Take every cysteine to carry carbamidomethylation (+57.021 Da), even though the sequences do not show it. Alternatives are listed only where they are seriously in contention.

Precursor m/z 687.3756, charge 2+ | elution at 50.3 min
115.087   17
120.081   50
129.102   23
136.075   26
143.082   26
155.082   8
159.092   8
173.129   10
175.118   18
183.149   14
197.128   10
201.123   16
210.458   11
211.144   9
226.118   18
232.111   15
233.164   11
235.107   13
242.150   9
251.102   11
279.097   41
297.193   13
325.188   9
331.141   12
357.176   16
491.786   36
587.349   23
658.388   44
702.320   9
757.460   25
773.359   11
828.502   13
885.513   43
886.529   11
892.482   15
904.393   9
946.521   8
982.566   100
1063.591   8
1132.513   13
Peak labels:
175.118  y1
587.349  y5
658.388  y6
757.460  y7
885.513  y9
982.566  y10
491.786  y10++
279.097  b2
251.102  a2
155.082  int(PG)
183.149  int(LP-CO)
211.144  int(LP)
226.118  int(PGA)
242.150  int(AVA)
325.188  int(PGAV)
136.075  imm(Y)
Candidate: YDLPGAVAGLLER, firm, 99%
Monoisotopic mass: 1372.7351 Da
Precursor mass error: +1.2 ppm
Explained intensity: 56%
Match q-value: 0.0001
Source protein: Hsp70-binding protein 1 (TGGT1_273905, S7WCI7)
Organism: Toxoplasma gondii
Residues whose order the peaks leave open: Y1-D2, G5-A6, G9-E12

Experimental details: The origin of the sample is Toxoplasma gondii GT1. Sample conditions: material: tachyzoites. For digestion, trypsin was used. The instrument used was Q Exactive.